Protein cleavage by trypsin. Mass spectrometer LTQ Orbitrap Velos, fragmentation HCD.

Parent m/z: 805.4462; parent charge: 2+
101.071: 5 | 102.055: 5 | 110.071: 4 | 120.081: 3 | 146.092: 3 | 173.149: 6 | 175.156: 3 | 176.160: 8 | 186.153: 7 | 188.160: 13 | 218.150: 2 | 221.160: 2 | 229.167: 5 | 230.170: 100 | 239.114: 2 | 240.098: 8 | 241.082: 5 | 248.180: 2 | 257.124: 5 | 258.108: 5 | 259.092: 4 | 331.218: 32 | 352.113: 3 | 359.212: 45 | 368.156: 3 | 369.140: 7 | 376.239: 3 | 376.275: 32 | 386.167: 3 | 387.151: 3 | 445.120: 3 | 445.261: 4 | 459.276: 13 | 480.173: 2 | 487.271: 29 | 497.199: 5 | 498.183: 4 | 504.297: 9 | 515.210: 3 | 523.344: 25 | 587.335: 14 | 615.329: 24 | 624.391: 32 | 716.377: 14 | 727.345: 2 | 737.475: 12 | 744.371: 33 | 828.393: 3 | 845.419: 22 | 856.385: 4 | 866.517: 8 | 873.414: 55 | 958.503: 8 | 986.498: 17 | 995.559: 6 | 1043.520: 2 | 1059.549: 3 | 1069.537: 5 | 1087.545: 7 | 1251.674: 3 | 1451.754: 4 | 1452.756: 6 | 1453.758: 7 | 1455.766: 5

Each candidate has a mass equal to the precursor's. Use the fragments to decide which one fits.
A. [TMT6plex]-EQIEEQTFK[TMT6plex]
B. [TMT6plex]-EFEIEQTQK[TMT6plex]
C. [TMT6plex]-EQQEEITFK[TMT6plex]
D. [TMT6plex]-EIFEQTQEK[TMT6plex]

[TMT6plex]-EQQEEITFK[TMT6plex] (C).

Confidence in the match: very strong, 99%
Assignments:
376.275  y1 +K[TMT6plex]
523.344  y2 +F
624.391  y3 +T
737.475  y4 +I
866.517  y5 +E
995.559  y6 +E
1251.674  y8 +QQ
359.212  b1 +[TMT6plex]-E
487.271  b2 +Q
615.329  b3 +Q
744.371  b4 +E
873.414  b5 +E
986.498  b6 +I
1087.545  b7 +T
727.345  b4-NH3
856.385  b5-NH3
1069.537  b7-H2O
331.218  a1
459.276  a2
587.335  a3
716.377  a4
845.419  a5
958.503  a6
1059.549  a7
240.098  int QE-H2O
241.082  int EE-H2O
257.124  int QQ
258.108  int QE
259.092  int EE
368.156  int QQE-H2O
369.140  int QEE-H2O
386.167  int QQE
387.151  int QEE
515.210  int QQEE
101.071  immonium Q
102.055  immonium E
120.081  immonium F
230.170  intact tag